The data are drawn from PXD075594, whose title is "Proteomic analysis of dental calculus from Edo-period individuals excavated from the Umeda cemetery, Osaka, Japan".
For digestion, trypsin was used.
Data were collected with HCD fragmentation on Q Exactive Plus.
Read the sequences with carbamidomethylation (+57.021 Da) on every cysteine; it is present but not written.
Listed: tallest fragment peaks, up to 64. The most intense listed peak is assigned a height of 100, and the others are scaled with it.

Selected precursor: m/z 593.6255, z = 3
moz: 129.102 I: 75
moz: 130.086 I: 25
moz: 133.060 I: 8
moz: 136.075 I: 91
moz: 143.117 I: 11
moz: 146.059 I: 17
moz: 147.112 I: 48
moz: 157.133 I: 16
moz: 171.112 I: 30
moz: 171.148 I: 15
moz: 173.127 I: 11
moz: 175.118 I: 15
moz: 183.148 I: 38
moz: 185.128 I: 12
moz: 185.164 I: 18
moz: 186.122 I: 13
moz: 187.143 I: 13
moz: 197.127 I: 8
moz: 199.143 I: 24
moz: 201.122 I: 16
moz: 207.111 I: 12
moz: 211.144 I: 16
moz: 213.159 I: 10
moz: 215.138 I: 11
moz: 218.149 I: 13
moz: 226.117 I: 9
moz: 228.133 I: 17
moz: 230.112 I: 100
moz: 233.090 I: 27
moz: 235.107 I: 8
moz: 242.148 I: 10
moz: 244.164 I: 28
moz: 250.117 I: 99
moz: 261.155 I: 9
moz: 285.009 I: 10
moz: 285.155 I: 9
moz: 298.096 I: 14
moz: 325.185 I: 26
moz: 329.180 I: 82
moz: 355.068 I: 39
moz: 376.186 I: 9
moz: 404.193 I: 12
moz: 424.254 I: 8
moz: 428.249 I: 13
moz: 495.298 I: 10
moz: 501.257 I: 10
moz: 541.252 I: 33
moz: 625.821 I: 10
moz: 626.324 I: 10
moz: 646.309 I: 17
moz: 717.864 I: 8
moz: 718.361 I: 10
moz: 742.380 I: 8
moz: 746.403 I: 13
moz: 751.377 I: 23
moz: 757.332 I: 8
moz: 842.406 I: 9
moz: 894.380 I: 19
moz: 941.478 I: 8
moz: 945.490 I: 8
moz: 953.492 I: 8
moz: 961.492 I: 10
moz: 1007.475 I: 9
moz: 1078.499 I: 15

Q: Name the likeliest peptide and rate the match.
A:
- NYPINVALHTDHCPK (prob. 0.99)

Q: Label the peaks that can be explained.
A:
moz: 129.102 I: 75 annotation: y1-H2O
moz: 130.086 I: 25 annotation: y1-NH3
moz: 133.060 I: 8 annotation: none
moz: 136.075 I: 91 annotation: imm Y
moz: 143.117 I: 11 annotation: none
moz: 146.059 I: 17 annotation: none
moz: 147.112 I: 48 annotation: y1
moz: 157.133 I: 16 annotation: none
moz: 171.112 I: 30 annotation: none
moz: 171.148 I: 15 annotation: none
moz: 173.127 I: 11 annotation: none
moz: 175.118 I: 15 annotation: none
moz: 183.148 I: 38 annotation: none
moz: 185.128 I: 12 annotation: none
moz: 185.164 I: 18 annotation: none
moz: 186.122 I: 13 annotation: none
moz: 187.143 I: 13 annotation: none
moz: 197.127 I: 8 annotation: none
moz: 199.143 I: 24 annotation: none
moz: 201.122 I: 16 annotation: none
moz: 207.111 I: 12 annotation: none
moz: 211.144 I: 16 annotation: none
moz: 213.159 I: 10 annotation: none
moz: 215.138 I: 11 annotation: none
moz: 218.149 I: 13 annotation: none
moz: 226.117 I: 9 annotation: none
moz: 228.133 I: 17 annotation: none
moz: 230.112 I: 100 annotation: none
moz: 233.090 I: 27 annotation: none
moz: 235.107 I: 8 annotation: none
moz: 242.148 I: 10 annotation: none
moz: 244.164 I: 28 annotation: y2
moz: 250.117 I: 99 annotation: a2
moz: 261.155 I: 9 annotation: none
moz: 285.009 I: 10 annotation: none
moz: 285.155 I: 9 annotation: internal NVA
moz: 298.096 I: 14 annotation: none
moz: 325.185 I: 26 annotation: internal PIN
moz: 329.180 I: 82 annotation: none
moz: 355.068 I: 39 annotation: none
moz: 376.186 I: 9 annotation: none
moz: 404.193 I: 12 annotation: y3
moz: 424.254 I: 8 annotation: internal PINV
moz: 428.249 I: 13 annotation: none
moz: 495.298 I: 10 annotation: none
moz: 501.257 I: 10 annotation: y13+++
moz: 541.252 I: 33 annotation: y4
moz: 625.821 I: 10 annotation: none
moz: 626.324 I: 10 annotation: none
moz: 646.309 I: 17 annotation: y11++
moz: 717.864 I: 8 annotation: none
moz: 718.361 I: 10 annotation: none
moz: 742.380 I: 8 annotation: y13-H2O++
moz: 746.403 I: 13 annotation: none
moz: 751.377 I: 23 annotation: y13++
moz: 757.332 I: 8 annotation: y6
moz: 842.406 I: 9 annotation: none
moz: 894.380 I: 19 annotation: y7
moz: 941.478 I: 8 annotation: none
moz: 945.490 I: 8 annotation: none
moz: 953.492 I: 8 annotation: none
moz: 961.492 I: 10 annotation: none
moz: 1007.475 I: 9 annotation: y8
moz: 1078.499 I: 15 annotation: y9